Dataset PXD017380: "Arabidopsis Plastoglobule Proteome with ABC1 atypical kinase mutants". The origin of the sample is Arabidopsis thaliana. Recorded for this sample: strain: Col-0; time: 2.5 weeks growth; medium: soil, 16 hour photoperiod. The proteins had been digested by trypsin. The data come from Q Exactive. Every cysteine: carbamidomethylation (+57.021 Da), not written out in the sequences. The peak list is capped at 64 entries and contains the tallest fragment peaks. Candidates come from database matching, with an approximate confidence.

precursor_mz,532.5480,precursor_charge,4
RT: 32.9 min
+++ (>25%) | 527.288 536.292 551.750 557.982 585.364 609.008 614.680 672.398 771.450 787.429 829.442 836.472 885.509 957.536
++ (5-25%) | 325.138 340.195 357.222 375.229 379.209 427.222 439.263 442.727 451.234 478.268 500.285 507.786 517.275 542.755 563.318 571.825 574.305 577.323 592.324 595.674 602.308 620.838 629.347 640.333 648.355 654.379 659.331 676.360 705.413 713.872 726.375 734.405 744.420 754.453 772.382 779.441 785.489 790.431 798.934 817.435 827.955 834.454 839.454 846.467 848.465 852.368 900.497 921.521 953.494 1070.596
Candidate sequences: {"EGVGLNMRSIGKNVSPIEVK": "very likely"}
PTMs: none
Formula: C91H159N27O29S
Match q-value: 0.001
Precursor neutral mass: 2126.163 Da
Peak labels: [(357.22, "y3-H2O"), (375.23, "y3"), (427.22, "SPIE internal"), (500.29, "y19^4+"), (557.98, "y15^3+"), (585.36, "y5"), (595.67, "y16^3+"), (614.68, "y17^3+"), (654.38, "y6-H2O"), (672.40, "y6"), (705.41, "y13-NH3^2+"), (754.45, "y7-NH3"), (779.44, "y14^2+"), (827.96, "y15-NH3^2+"), (836.47, "y15^2+"), (885.51, "y8"), (921.52, "y17^2+")]